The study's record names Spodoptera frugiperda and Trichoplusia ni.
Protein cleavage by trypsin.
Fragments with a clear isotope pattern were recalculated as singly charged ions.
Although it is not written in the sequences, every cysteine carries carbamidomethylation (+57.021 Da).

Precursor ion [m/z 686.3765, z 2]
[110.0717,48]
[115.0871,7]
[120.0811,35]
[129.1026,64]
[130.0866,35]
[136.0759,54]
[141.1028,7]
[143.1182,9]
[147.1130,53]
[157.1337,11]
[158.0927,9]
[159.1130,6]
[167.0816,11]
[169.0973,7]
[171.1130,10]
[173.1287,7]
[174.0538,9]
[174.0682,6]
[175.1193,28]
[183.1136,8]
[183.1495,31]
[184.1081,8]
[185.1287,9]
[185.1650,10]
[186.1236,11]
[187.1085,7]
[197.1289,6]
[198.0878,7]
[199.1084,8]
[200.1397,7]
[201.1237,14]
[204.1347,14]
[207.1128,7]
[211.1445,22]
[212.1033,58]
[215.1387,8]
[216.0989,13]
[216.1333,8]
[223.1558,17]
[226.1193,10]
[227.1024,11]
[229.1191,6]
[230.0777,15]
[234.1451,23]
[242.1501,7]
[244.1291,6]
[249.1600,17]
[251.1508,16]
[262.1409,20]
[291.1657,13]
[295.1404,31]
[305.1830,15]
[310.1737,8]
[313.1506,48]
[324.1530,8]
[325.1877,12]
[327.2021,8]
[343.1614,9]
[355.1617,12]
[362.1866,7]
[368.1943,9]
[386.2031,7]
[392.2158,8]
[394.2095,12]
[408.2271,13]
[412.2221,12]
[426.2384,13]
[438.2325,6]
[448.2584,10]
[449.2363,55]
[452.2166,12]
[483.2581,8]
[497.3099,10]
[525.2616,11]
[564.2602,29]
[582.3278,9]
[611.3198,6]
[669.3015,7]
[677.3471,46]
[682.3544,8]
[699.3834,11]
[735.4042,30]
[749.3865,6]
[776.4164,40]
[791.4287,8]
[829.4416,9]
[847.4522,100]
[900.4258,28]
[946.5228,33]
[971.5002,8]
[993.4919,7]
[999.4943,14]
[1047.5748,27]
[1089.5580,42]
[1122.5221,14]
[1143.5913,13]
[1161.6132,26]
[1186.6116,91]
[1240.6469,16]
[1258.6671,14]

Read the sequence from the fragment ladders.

Charge 2+ and m/z 686.3765 put the neutral mass of the precursor at 1370.738 Da.

y ions, from the C-terminus, starting at water plus a proton (19.018):
y1 147.1130: +128.0952 = K
y2 234.1451: +87.0321 = S
y3 305.1830: +71.0379 = A
y4 392.2158: +87.0328 = S
y5 449.2363: +57.0205 = G
y6 564.2602: +115.0239 = D
y7 677.3471: +113.0869 = L/I
y8 776.4164: +99.0693 = V
y9 847.4522: +71.0358 = A
y10 946.5228: +99.0706 = V
y11 1047.5748: +101.0520 = T
y12 1161.6132: +114.0384 = N
y13 1258.6671: +97.0539 = P
From the final y ion to the whole peptide (MH+): 113.08 = L/I

Series: b; read from: N-terminus; start: a proton (1.007):
b2 211.1445: +210.1372 = possibly L/I + P (order not shown)
b3 325.1877: +114.0432 = N
b4 426.2384: +101.0507 = T

The peptide LPNTVAVLDGSASK is the match, with a theoretical mass of 1370.741 Da. Caveat: nothing in these steps tells L from I.

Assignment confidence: secure, 99%
Fragment matches: {"y1-H2O+": 129.1026, "y1-NH3+": 130.0866, "y1+": 147.1130, "a2+": 183.1495, "GSA-H2O internal": 198.0878, "b2+": 211.1445, "GSA internal": 216.0989, "y2-H2O+": 216.1333, "y2+": 234.1451, "PNT-H2O internal": 295.1404, "y3+": 305.1830, "PNT internal": 313.1506, "b3+": 325.1877, "NTVA internal": 386.2031, "y4+": 392.2158, "b4-H2O+": 408.2271, "PNTV internal": 412.2221, "b4+": 426.2384, "y5+": 449.2363, "PNTVA internal": 483.2581, "y6+": 564.2602, "PNTVAV internal": 582.3278, "y7+": 677.3471, "y8+": 776.4164, "y9-H2O+": 829.4416, "y9+": 847.4522, "y10+": 946.5228, "y11+": 1047.5748, "y12+": 1161.6132, "y13-H2O+": 1240.6469, "y13+": 1258.6671}